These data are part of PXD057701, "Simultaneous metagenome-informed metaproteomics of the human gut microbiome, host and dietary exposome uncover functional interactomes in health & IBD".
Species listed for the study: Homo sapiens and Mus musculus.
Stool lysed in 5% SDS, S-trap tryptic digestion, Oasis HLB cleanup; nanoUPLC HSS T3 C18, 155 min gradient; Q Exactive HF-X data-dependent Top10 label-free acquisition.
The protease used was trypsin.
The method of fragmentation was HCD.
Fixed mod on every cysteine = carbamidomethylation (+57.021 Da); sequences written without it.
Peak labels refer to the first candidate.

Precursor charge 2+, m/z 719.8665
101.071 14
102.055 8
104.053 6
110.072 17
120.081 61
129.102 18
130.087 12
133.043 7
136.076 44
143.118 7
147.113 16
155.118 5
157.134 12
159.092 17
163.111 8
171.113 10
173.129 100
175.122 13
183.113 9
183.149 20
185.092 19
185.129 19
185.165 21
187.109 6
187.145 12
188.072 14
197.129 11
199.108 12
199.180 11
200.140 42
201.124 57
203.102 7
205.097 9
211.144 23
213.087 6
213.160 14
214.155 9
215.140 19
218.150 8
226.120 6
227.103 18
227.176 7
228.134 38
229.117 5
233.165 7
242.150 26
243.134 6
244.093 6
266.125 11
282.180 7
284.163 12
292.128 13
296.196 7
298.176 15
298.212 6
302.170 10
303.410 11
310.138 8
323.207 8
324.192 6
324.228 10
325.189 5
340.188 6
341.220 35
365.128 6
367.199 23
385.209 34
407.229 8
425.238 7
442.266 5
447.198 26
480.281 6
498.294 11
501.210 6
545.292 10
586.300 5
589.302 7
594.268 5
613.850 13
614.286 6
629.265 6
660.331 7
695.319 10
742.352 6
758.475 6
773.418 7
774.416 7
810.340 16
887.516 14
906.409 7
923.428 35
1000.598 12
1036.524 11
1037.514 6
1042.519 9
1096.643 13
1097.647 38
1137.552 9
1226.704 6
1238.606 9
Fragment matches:
101.071  imm. Q
110.072  imm. H
120.081  imm. F
136.076  imm. Y
173.129  a(2)
183.113  b(2)-H2O
201.124  b(2)
284.163  b(3)-H2O
292.128  y(2)-H2O
302.170  b(3)
310.138  y(2)
385.209  b(4)-H2O
447.198  y(3)
498.294  b(5)-H2O
501.210  internal DTFH
594.268  y(4)
695.319  y(5)
810.340  y(6)
906.409  y(7)-NH3
923.428  y(7)
1036.524  y(8)
1137.552  y(9)
1238.606  y(10)
Plausible peptides:
#1 SITTIIDTFHQY: very high, 99%
Error: +3.1 ppm | Share of listed intensity explained: 37% | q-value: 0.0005 | From protein: Protein S100-A9 (S100a9, P31725) | Residues: 12-23 | Termini: one end was not made by the enzyme | Residues whose order the peaks leave open: S1-I2, Q11-Y12